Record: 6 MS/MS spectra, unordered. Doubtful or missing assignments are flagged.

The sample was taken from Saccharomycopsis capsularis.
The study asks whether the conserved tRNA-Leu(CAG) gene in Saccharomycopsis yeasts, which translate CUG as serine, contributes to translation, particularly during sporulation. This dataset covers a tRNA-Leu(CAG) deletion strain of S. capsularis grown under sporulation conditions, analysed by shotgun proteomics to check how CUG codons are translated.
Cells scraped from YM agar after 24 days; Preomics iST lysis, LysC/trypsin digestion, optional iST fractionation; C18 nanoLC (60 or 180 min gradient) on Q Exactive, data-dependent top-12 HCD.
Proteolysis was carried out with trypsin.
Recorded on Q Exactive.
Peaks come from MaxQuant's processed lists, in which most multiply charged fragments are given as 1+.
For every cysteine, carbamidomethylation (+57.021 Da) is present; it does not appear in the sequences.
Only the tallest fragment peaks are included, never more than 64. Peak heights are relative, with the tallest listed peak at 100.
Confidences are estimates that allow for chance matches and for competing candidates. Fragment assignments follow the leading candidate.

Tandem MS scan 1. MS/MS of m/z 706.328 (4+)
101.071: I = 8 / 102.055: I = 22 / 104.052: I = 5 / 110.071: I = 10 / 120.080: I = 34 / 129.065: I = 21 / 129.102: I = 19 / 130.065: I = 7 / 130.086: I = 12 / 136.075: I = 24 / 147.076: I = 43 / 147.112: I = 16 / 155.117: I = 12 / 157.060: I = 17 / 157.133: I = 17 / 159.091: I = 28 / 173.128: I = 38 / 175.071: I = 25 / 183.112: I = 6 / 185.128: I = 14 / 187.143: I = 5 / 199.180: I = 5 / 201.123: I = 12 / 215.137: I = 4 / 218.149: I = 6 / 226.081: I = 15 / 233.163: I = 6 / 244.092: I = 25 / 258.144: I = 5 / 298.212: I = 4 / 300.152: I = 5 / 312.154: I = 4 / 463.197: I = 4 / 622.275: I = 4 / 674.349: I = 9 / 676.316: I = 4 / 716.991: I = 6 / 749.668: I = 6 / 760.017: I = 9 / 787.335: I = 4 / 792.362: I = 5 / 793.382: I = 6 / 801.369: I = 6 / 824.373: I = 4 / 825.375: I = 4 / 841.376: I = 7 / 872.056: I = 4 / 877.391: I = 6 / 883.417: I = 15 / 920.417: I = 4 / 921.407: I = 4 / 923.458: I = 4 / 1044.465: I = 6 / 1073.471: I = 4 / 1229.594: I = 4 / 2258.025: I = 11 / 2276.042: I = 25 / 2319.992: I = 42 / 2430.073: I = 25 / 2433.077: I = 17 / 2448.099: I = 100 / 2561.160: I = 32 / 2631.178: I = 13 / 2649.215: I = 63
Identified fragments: 147.112 -> y1, 218.149 -> y2, 2276.042 -> y20, 2448.099 -> y22, 883.417 -> y24 3+, 175.071 -> b2, 2319.992 -> b22, 129.102 -> y1-H2O, 130.086 -> y1-NH3, 201.123 -> y2-NH3, 1073.471 -> y19-NH3 2+, 2258.025 -> y20-H2O, 2430.073 -> y22-H2O, 2631.178 -> y24-NH3, 157.060 -> b2-H2O, 244.092 -> b3-H2O, 147.076 -> a2, 129.065 -> AG internal, 258.144 -> SIG internal, 101.071 -> immonium Q, 104.052 -> immonium M, 120.080 -> immonium F, 159.091 -> immonium W
Match: SSSIGDLFRPDNMIFGQSSAGNVWAK + a calcium ion in place of two protons (+37.947 Da) (site open) (confidence 40%) / something else (confidence 60%)

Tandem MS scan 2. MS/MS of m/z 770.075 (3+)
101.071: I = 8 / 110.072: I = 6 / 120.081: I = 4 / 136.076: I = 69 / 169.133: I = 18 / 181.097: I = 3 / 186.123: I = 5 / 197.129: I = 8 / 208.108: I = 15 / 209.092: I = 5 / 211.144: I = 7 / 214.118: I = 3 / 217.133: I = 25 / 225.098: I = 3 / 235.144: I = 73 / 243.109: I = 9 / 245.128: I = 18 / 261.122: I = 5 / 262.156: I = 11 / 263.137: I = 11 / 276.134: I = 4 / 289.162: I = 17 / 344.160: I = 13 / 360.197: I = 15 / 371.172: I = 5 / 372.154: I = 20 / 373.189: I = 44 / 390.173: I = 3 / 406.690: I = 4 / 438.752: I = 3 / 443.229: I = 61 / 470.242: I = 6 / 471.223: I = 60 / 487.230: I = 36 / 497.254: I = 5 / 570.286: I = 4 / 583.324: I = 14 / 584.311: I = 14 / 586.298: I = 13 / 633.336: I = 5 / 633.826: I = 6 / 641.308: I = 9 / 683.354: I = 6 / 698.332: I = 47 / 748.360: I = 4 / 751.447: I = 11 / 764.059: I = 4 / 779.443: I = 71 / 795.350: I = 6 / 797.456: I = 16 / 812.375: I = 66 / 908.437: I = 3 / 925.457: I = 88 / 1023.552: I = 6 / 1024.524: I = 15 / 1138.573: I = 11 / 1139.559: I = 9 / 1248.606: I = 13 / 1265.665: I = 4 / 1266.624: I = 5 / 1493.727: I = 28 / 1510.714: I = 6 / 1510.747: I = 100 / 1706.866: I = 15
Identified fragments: -
Match: no peptide assigned

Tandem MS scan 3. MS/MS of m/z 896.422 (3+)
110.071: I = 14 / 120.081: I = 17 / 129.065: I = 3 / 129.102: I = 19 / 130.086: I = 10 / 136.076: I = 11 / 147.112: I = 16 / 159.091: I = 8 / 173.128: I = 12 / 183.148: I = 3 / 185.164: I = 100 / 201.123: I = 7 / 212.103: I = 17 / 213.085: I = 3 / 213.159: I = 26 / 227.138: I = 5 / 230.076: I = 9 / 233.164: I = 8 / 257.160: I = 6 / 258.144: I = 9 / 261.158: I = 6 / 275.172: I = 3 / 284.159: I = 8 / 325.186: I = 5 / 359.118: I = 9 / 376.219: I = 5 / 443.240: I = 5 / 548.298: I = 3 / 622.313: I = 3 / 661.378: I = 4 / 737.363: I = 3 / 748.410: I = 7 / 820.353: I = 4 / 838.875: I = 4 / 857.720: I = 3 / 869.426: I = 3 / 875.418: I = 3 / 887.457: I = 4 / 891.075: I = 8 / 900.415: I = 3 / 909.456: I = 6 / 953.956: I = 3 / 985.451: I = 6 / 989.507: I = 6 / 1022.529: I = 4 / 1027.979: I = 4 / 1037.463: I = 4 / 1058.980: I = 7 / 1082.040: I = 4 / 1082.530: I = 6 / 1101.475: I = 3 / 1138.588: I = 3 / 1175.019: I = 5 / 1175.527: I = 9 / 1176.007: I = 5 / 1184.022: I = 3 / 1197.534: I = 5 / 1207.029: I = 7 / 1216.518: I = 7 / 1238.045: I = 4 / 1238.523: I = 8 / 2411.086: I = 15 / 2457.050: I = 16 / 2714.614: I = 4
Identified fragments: 147.112 -> y1, 275.172 -> y2, 376.219 -> y3, 548.298 -> y5, 661.378 -> y6, 748.410 -> y7, 443.240 -> y8 2+, 900.415 -> y16 2+, 985.451 -> y18 2+, 1058.980 -> y19 2+, 1238.045 -> y22 2+, 213.159 -> b2, 1207.029 -> b22 2+, 129.102 -> y1-H2O, 130.086 -> y1-NH3, 257.160 -> y2-H2O, 258.144 -> y2-NH3, 2411.086 -> y22-CH4SO, 2457.050 -> y22-H2O, 185.164 -> a2, 173.128 -> TV-CO internal, 201.123 -> TV internal, 230.076 -> ND internal, 359.118 -> NDE internal, 110.071 -> immonium H, 120.081 -> immonium F
Match: VINDEFGIEEGLM[Oxidation]TTVHSITATQK + a calcium ion in place of two protons (+37.947 Da) (site open) (confidence 40%) / something else (confidence 60%)

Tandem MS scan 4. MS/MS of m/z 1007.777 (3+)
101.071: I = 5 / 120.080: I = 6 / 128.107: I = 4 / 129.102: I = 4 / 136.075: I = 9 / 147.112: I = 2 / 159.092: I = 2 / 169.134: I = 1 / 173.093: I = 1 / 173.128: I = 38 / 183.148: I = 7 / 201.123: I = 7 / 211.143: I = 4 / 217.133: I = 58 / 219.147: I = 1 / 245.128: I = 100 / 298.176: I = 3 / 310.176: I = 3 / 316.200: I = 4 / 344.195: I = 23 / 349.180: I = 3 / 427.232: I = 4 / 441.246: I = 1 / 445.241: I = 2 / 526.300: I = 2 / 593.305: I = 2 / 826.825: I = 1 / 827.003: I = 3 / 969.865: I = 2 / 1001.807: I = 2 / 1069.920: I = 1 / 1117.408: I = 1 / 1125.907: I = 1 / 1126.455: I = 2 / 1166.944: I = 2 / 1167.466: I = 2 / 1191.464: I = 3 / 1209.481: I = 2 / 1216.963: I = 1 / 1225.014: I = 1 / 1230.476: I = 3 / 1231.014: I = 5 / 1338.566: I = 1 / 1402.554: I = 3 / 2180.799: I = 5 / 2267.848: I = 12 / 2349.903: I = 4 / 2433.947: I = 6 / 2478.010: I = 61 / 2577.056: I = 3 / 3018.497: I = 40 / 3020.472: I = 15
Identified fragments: 147.112 -> y1, 310.176 -> y2, 593.305 -> y4, 2478.010 -> y21, 2577.056 -> y22, 201.123 -> b2, 298.176 -> b3, 445.241 -> b4, 129.102 -> y1-H2O, 427.232 -> b4-H2O, 526.300 -> b5-H2O, 173.128 -> a2, 344.195 -> VPF internal, 441.246 -> PFVP internal, 120.080 -> immonium F, 136.075 -> immonium Y, 159.092 -> immonium W
Match: TVPFVPISGWNGDNMIEASTNCPWYK + a calcium ion in place of two protons (+37.947 Da) (site open) (confidence 40%) / something else (confidence 60%)

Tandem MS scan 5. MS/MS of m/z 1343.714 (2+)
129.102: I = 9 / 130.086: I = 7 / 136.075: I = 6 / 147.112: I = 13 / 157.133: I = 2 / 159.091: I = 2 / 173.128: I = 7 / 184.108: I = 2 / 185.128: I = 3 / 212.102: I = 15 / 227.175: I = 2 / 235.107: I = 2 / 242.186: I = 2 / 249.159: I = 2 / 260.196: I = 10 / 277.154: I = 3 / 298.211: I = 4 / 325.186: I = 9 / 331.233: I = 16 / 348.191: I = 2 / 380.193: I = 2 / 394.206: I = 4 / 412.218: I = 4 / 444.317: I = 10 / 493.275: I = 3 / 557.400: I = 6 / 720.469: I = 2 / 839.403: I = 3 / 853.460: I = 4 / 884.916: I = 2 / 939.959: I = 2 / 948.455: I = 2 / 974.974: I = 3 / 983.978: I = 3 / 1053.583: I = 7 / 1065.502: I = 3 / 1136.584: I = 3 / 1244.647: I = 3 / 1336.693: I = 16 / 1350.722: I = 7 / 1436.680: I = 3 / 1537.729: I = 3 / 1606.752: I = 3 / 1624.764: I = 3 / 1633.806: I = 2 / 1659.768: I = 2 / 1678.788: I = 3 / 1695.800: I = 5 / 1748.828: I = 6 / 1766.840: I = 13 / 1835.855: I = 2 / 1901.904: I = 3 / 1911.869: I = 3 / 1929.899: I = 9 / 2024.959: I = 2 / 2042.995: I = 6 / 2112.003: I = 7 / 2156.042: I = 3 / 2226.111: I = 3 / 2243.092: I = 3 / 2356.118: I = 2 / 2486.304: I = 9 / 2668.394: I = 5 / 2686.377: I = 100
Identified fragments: -
Match: unknown

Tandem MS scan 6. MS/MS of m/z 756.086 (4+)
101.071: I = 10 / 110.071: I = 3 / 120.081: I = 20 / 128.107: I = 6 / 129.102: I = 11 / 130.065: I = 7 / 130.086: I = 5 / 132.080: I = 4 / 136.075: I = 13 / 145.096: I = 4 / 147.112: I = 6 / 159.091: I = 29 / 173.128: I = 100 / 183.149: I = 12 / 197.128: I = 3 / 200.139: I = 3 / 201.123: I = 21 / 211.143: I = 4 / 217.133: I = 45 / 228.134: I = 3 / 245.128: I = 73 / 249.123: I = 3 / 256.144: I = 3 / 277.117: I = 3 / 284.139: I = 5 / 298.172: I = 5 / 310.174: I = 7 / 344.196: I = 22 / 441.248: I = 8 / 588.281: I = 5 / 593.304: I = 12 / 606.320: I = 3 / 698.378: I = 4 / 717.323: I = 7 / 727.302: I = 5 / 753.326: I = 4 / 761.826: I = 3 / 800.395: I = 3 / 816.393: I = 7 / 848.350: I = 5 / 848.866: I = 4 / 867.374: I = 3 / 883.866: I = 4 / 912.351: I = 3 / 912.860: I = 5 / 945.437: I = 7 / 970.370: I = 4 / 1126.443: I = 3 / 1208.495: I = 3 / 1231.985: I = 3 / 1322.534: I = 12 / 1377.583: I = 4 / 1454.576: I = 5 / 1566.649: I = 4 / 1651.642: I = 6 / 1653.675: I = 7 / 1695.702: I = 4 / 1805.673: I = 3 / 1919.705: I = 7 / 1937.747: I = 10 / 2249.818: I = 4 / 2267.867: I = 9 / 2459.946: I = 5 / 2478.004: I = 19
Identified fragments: 147.112 -> y1, 310.174 -> y2, 593.304 -> y4, 753.326 -> y5, 867.374 -> y6, 912.351 -> y15 2+, 1937.747 -> y16, 2267.867 -> y19, 2478.004 -> y21, 201.123 -> b2, 298.172 -> b3, 1653.675 -> b15, 129.102 -> y1-H2O, 130.086 -> y1-NH3, 1805.673 -> y15-H2O, 1919.705 -> y16-H2O, 2249.818 -> y19-H2O, 2459.946 -> y21-H2O, 173.128 -> a2, 183.149 -> PI-CO internal, 197.128 -> VP internal, 211.143 -> PI internal, 217.133 -> PF-CO internal, 245.128 -> PF internal, 256.144 -> PW-CO internal, 284.139 -> PW internal, 344.196 -> VPF internal, 441.248 -> PFVP internal, 120.081 -> immonium F, 136.075 -> immonium Y, 159.091 -> immonium W, 912.860 -> y15 2+ iso1
Match: TVPFVPISGWNGDNMIEASTNCPWYK and a calcium ion in place of two protons (+37.947 Da), position not fixed by the fragments (confidence 40%) / something else (confidence 60%)